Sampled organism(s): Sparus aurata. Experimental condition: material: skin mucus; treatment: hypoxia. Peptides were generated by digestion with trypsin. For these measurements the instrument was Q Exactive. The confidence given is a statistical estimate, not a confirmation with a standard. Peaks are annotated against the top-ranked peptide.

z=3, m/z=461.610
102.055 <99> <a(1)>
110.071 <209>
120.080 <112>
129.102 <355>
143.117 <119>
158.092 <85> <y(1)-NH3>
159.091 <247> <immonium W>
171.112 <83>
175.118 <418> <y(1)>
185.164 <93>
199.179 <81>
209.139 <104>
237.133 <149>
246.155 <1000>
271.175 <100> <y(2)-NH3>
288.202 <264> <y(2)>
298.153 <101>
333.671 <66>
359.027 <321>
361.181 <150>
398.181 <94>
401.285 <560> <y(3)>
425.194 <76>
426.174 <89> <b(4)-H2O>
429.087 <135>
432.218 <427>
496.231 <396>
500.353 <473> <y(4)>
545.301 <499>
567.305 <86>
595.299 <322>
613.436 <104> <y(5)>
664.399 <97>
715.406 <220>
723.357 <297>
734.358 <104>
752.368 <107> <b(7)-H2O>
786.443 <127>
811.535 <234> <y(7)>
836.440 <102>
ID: EGAWKPTLVILR [99%]
Elemental formula: C65H107N17O16 | Matched intensity: 32% | Cleavages seen: 6 of 11 | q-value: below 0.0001 | Species: Sparus aurata | Observed mass: 1381.808 Da
Apparently also in the isolation window: HVGMAVAGLLADAR, 3+, precursor 460.92. Ions: b(2) (237.133), y(2) (246.155), y(3) (361.181), b(4) (425.194), y(4) (432.218), b(5) (496.231), y(5) (545.301), b(6) (595.299), y(7) (715.406), b(8) (723.357), y(8) (786.443), b(9) (836.440)